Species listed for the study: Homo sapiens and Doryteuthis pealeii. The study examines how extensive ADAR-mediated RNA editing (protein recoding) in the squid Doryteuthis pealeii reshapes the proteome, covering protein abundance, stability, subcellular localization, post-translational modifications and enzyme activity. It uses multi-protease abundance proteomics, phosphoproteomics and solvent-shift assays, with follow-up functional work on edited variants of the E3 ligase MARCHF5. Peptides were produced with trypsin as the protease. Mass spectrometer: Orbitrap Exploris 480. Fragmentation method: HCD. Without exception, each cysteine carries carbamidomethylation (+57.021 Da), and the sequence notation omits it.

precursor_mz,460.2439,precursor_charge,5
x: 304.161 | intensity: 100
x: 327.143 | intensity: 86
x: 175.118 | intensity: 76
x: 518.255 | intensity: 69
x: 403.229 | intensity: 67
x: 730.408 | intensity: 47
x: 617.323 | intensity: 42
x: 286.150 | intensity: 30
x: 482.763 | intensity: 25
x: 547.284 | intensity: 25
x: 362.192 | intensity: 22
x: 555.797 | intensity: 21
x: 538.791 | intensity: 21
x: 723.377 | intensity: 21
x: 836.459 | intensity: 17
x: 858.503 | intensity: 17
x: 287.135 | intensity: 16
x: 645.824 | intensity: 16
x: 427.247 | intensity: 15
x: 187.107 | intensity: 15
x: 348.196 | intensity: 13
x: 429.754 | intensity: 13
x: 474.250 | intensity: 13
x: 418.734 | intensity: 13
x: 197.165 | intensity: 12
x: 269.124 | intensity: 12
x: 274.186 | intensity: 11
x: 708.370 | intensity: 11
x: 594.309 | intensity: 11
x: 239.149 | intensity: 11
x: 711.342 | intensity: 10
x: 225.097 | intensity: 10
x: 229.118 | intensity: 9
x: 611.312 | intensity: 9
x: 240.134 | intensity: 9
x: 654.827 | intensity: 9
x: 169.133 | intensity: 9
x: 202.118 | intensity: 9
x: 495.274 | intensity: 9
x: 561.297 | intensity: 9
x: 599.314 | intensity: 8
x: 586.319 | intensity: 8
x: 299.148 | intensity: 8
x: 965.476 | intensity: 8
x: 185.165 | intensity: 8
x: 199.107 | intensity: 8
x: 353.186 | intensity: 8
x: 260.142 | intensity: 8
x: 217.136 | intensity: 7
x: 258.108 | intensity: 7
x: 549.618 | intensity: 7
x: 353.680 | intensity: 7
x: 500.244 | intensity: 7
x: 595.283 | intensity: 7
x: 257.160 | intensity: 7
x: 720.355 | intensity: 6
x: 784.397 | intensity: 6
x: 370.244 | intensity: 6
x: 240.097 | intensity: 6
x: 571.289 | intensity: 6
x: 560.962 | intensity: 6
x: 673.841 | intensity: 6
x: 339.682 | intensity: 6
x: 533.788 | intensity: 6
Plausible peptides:
- KQLESHLQEQSMKLVDVER, 99%
Mods: none
Chemical formula: C97H165N29O33S
Calculated mass: 2296.1845 Da
Precursor mass error: -0.6 ppm
Matched intensity: 76%
Bonds covered: 16 of 18
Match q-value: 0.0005
Protein match: Non-muscle myosin II heavy chain (Q8SWQ7)
Position in protein: 1256-1274
Residues the ladder does not order: K1-Q2, E4-S5
What each peak is:
ion	m/z
y1 +R	175.118
y2 +E	304.161
y3 +V	403.229
y3 2+	202.118
y4 +D	518.255
y5 +V	617.323
y6 +L	730.408
y7 +K	858.503
y7 2+	429.754
y8 2+ +M	495.274
y9 2+ +S	538.791
b2 +KQ	257.160
b3 +L	370.244
b5 +ES	586.319
b6 +H	723.377
b6 2+	362.192
b7 +L	836.459
b7 2+	418.734
b8 2+ +Q	482.763
b9 2+ +E	547.284
b10 2+ +Q	611.312
b11 2+ +S	654.827
b12 2+ +M	720.355
b13 2+ +K	784.397
b14 3+ +L	560.962
b18 3+	708.370
y2-H2O	286.150
y2-NH3	287.135
y4-H2O	500.244
y5-H2O	599.314
y10-NH3 2+	594.309
b2-H2O	239.149
b2-NH3	240.134
b6-H2O 2+	353.186
b6-NH3 2+	353.680
b8-NH3 2+	474.250
b11-H2O 2+	645.824
b12-H2O 2+	711.342
int(SH)	225.097
int(VE)	229.118
int(QE-H2O)	240.097
int(QE)	258.108
int(MK)	260.142
b14 3+ isotope	561.297